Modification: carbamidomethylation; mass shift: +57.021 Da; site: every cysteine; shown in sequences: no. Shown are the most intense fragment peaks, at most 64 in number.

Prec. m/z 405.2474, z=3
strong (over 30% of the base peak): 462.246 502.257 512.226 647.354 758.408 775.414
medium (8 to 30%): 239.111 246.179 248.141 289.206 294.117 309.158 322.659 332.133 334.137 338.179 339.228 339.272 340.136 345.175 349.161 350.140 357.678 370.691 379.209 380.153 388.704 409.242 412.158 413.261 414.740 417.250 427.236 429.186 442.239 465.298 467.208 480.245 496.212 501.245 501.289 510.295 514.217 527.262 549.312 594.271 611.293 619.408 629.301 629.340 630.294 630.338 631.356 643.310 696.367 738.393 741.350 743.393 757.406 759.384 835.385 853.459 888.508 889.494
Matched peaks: 246.179 is y2+ +VK; 409.242 is y3+ +Y; 510.295 is y4+ +T; 647.354 is y5+ +H; 775.414 is y6+ +Q; 888.508 is y7+ +I; 501.289 is y8++ +L; 629.340 is y5-H2O+; 757.406 is y6-H2O+; 379.209 is y6-H2O++; 549.312 is y9-NH3++; 501.245 is int HTYV
Candidates, best first:
1. VLLIQHTYVK	0.99
Monoisotopic mass: 1212.7230 Da
Matched intensity: 27%
Cleavages seen: 7 of 9
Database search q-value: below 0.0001
Protein match: Phosphohydrolase, MutT-nudix family (CCNA_00423, A0A0H3C5V5)
Precursor neutral mass: 1212.720 Da
Order not shown by the fragments: V1-L2, V9-K10

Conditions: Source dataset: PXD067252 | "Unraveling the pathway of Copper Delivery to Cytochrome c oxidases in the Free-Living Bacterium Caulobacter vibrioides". The sample under study is from Caulobacter vibrioides NA1000. Conditions of this sample: strain: NA1000; material: whole cells. The digestion used trypsin. Analysis was carried out on timsTOF Pro.